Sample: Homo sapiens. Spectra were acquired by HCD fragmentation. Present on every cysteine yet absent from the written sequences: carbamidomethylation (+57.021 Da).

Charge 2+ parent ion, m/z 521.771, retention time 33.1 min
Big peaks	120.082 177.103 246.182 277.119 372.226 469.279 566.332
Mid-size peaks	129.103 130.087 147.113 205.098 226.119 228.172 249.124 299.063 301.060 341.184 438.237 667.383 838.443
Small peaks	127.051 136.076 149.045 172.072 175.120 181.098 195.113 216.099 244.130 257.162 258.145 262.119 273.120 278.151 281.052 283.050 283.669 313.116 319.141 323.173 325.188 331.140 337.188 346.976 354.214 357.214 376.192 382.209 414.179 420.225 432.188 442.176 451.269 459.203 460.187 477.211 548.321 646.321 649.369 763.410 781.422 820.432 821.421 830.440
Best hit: GFGNTPPPQK (high)
Modified residues: none
Explained intensity: 67%
Backbone bonds with an ion: 7 of 9
Protein match: ADP-ribosylation factor GTPase-activating protein 1 (ARFGAP1, Q8N6T3)
Measured neutral mass: 1041.527 Da
Fragment annotation:
y1: 147.11
y3: 372.23
y4: 469.28
y5: 566.33
y5^2: 283.67
y6: 667.38
y7: 781.42
y8: 838.44
b2: 205.10
b3: 262.12
b5: 477.21
y1-H2O: 129.10
y1-NH3: 130.09
y2-H2O: 257.16
y2-NH3: 258.15
y3-H2O: 354.21
y4-H2O: 451.27
y6-H2O: 649.37
y6-H2O^2: 325.19
y7-H2O: 763.41
y7-H2O^2: 382.21
y8-H2O: 820.43
y8-NH3: 821.42
b5-H2O: 459.20
b5-NH3: 460.19
a2: 177.10
internal GN: 172.07
internal PP: 195.11
internal NT: 216.10
internal PQ: 226.12
internal GNT: 273.12
internal FGN: 319.14
internal PPQ: 323.17
internal PPPQ: 420.23
immonium F: 120.08